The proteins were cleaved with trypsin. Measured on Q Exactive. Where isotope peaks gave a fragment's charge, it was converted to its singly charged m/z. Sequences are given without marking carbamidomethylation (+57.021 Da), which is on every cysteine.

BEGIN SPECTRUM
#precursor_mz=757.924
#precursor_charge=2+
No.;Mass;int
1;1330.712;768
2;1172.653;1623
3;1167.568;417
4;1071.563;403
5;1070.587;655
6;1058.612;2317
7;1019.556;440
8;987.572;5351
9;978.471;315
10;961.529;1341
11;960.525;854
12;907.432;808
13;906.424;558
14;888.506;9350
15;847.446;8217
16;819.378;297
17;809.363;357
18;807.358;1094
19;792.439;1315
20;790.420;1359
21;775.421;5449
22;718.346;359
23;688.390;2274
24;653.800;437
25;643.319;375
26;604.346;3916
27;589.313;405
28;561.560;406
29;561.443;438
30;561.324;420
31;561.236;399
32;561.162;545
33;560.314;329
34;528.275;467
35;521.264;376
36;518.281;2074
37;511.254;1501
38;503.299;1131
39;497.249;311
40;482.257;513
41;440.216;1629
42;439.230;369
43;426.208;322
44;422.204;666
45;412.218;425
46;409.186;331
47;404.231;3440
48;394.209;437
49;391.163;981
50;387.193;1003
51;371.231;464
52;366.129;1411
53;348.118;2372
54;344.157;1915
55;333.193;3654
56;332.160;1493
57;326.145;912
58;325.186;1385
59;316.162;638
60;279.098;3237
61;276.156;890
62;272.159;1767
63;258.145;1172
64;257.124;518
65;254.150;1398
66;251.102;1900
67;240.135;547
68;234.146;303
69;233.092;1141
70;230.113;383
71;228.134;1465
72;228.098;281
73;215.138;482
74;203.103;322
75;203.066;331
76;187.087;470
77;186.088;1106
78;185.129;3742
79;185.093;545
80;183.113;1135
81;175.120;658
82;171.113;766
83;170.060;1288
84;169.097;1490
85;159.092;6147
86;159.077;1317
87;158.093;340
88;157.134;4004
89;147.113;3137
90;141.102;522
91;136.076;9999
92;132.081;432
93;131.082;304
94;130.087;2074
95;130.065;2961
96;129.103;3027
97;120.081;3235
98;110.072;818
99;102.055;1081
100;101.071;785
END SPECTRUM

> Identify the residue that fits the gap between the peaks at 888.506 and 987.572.
The peaks are 99.066 apart, matching valine (V) with residue mass 99.068.

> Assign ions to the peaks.
147.113,y1 +K
276.156,y2 +E
518.281,y4 +LE
688.390,y6 +GL
775.421,y7 +S
888.506,y8 +L
987.572,y9 +V
1058.612,y10 +A
1172.653,y11 +N
1330.712,y13 +SA
185.129,b2 +LA
272.159,b3 +S
528.275,b6 +ANA
129.103,y1-H2O
130.087,y1-NH3
258.145,y2-H2O
387.193,y3-H2O
254.150,b3-H2O
325.186,b4-H2O
439.230,b5-H2O
440.216,b5-NH3
511.254,b6-NH3
157.134,a2
230.113,int(ASA)
257.124,int(ANA)
344.157,int(ASAN)
371.231,int(AVLS)
102.055,immonium E

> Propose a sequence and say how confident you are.
LASANAVLSGLLEEK (0.99)

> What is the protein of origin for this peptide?
Uncharacterized protein (Tb11.01.1960, Q383Q9), residues 306 to 320.

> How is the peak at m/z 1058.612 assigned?
That peak, m/z 1058.612, is y10: the last 10 residues (AVLSGLLEEK), charge 1+.